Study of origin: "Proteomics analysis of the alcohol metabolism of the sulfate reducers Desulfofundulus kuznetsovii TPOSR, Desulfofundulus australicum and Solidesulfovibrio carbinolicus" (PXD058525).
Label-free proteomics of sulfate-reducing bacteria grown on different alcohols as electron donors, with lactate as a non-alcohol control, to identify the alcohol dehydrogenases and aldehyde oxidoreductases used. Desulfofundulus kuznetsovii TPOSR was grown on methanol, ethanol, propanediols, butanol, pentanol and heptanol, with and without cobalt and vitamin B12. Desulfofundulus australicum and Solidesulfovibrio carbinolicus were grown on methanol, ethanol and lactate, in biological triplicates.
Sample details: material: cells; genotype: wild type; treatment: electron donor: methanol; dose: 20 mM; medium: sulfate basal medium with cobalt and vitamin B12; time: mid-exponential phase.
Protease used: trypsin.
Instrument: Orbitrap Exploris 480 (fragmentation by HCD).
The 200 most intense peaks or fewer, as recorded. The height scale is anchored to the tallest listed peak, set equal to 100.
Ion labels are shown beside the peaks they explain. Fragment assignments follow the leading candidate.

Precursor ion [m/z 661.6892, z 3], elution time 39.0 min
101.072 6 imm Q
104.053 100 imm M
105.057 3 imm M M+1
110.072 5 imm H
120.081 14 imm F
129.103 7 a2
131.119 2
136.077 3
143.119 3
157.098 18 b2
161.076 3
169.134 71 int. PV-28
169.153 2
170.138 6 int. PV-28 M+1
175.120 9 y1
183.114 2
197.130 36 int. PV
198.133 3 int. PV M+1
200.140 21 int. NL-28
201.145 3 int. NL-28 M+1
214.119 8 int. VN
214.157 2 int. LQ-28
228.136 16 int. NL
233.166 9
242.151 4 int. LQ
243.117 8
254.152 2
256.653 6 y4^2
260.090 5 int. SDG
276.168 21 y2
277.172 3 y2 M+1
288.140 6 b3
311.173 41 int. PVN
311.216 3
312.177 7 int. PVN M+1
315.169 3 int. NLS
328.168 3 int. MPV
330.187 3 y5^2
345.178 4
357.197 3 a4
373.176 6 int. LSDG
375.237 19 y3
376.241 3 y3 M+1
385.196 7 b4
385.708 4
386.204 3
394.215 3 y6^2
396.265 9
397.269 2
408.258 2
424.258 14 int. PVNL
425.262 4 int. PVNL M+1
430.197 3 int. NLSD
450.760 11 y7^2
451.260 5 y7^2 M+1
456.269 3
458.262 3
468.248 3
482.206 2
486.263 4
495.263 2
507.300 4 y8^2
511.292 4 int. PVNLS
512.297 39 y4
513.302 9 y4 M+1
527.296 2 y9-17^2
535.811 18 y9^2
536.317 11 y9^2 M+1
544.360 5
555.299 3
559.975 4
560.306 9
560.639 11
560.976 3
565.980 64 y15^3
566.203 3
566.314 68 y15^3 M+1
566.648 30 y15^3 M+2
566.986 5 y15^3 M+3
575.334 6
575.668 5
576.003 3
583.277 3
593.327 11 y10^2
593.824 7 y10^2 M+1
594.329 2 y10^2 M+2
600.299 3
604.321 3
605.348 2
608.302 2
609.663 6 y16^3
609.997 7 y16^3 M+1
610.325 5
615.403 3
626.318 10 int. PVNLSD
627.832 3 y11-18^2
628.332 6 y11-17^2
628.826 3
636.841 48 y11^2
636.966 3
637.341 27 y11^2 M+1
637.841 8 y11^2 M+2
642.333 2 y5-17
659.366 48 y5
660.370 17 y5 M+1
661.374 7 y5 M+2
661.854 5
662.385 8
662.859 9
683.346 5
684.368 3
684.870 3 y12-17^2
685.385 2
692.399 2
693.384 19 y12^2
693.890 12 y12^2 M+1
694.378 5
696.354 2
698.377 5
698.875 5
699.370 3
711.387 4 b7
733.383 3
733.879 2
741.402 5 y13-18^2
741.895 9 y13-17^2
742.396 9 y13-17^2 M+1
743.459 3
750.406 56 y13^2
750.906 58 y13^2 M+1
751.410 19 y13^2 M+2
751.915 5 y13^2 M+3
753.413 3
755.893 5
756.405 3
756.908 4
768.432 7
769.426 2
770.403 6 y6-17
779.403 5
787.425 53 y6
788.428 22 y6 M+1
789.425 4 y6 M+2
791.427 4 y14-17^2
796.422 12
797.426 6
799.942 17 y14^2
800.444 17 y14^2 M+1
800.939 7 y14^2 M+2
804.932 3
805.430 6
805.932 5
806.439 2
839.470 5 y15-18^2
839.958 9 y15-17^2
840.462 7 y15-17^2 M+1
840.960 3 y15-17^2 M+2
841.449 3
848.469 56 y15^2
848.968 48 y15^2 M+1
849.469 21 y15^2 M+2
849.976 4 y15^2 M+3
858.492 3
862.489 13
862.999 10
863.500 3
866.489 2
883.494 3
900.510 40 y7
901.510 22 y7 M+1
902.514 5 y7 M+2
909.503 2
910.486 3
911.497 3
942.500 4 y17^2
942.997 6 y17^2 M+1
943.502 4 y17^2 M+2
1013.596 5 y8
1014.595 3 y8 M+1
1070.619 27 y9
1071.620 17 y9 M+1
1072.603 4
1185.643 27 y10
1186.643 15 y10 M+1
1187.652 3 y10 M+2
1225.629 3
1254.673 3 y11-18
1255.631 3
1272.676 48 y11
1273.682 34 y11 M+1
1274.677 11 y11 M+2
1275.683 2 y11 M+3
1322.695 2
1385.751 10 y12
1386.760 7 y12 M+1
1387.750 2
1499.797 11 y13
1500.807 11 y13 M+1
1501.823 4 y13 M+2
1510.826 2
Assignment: VGMPVNLSDGLLQFHVTR
Chance of being right: 99%
PTMs: none
Monoisotopic mass: 1982.0408 Da
Mass error: +2.5 ppm
Share of listed intensity explained: 83%
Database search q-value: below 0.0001